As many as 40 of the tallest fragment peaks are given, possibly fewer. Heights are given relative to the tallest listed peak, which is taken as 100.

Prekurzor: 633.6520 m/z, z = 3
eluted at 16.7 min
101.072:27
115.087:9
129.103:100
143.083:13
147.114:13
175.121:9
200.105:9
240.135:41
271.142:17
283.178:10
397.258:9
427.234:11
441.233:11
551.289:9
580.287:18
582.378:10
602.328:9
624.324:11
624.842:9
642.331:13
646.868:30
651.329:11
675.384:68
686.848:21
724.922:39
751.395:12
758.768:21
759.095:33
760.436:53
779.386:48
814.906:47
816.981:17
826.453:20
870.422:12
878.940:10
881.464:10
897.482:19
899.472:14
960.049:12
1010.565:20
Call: AAQAGQAAEAARQEAEQAK [high]
Theoretical neutral mass: 1897.9242 Da | Mass error: +5.2 ppm | Backbone bonds with an ion: 7 of 18 | Observed mass: 1897.934 Da | Stretches of unproven order: G5-Q6, A8-E9, A10-A18
Labelled peaks: {"y1-H2O": 129.103, "y15(2+)": 779.386, "y16(2+)": 814.906, "imm(Q)": 101.072, "y13(2+)": 686.848, "b7-H2O": 580.287, "b3": 271.142, "b2": 143.083, "y1": 147.114, "y12-H2O(2+)": 642.331, "y17-NH3(2+)": 870.422, "y12(2+)": 651.329, "y17(2+)": 878.940, "a2": 115.087, "y10(2+)": 551.289}

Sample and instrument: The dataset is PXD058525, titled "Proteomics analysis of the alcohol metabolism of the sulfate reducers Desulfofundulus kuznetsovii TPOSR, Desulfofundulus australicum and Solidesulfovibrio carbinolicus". Recorded for this sample: material: cells; genotype: wild type; treatment: electron donor: methanol; dose: 20 mM; medium: sulfate basal medium with cobalt and vitamin B12; time: mid-exponential phase. The proteins were cleaved with trypsin. Fragmentation was carried out by HCD, with Orbitrap Exploris 480 as the instrument.